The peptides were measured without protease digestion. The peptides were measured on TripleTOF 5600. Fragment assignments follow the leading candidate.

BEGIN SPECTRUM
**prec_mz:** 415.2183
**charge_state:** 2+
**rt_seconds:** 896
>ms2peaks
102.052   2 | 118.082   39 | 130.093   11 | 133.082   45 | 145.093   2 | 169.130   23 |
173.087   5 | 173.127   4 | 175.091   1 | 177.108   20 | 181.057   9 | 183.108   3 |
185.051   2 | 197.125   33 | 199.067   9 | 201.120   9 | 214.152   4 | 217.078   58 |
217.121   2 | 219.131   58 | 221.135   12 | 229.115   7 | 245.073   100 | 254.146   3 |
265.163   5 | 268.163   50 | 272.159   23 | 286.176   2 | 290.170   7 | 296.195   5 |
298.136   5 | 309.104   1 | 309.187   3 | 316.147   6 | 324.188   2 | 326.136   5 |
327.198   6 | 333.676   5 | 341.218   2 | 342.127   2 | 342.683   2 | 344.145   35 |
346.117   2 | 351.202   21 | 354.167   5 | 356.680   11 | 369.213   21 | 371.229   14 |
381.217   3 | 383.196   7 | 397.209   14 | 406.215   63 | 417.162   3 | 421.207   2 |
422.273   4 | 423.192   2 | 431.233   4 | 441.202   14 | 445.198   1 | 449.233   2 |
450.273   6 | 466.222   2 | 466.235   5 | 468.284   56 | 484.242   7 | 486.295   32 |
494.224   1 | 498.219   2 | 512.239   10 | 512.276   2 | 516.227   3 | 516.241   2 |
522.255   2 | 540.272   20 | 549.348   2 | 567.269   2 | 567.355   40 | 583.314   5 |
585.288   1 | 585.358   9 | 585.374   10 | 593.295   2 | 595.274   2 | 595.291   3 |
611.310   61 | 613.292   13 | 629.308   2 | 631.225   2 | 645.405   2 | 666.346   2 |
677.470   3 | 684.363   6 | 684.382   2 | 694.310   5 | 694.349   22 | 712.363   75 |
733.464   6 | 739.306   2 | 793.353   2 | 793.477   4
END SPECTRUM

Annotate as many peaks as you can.
y1 (118.082) | y2 (219.131) | y3 (290.170) | y5 (486.295) | y6 (585.358) | b2 (245.073) | b3 (344.145) | b4 (441.202) | b5 (540.272) | b6 (611.310) | b7 (712.363) | y2-H2O (201.120) | y3-H2O (272.159) | y4-H2O (371.229) | y5-H2O (468.284) | y6-H2O (567.355) | b3-H2O (326.136) | b4-H2O (423.192) | b5-H2O (522.255) | b6-H2O (593.295) | b7-H2O (694.349) | a2 (217.078) | a3 (316.147) | a5 (512.276) | a6 (583.314) | a7 (684.363) | p-H2O^2+ (406.215) | internal-VP-CO (169.130) | internal-VP (197.125) | internal-EV (229.115) | internal-PVA (268.163) | internal-VPV (296.195) | internal-PVAT (369.213) | imm. E (102.052)

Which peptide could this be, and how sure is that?
DEVPVATV - 99%

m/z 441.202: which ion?
For m/z 441.202, the assignment is b4: the first 4 residues (DEVP), charge 1+.

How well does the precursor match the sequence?
m/z (calc) = 415.2187; error = -1.0 ppm.